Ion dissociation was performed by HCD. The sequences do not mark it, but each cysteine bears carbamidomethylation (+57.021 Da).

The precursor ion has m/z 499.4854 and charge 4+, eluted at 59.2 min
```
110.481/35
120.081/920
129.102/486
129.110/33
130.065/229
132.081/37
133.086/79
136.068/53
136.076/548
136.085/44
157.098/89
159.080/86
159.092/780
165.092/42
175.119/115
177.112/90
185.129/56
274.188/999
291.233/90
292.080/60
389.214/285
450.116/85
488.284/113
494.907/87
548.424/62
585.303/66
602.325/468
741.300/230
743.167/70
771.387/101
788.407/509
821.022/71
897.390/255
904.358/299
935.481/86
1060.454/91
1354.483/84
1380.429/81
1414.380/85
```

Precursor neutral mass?
1993.912 Da, found by subtracting 1.00728 from the m/z and multiplying the difference by 4.

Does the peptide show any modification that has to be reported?
No, none to report.

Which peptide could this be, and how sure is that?
VTGHEVCNYFWNVDVR (99%)

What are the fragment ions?
175.119 y1 +R
274.188 y2 +V
389.214 y3 +D
488.284 y4 +V
602.325 y5 +N
788.407 y6 +W
935.481 y7 +F
897.390 b8
1060.454 b9 +Y
585.303 y5-NH3
771.387 y6-NH3
120.081 imm. F
136.076 imm. Y
159.092 imm. W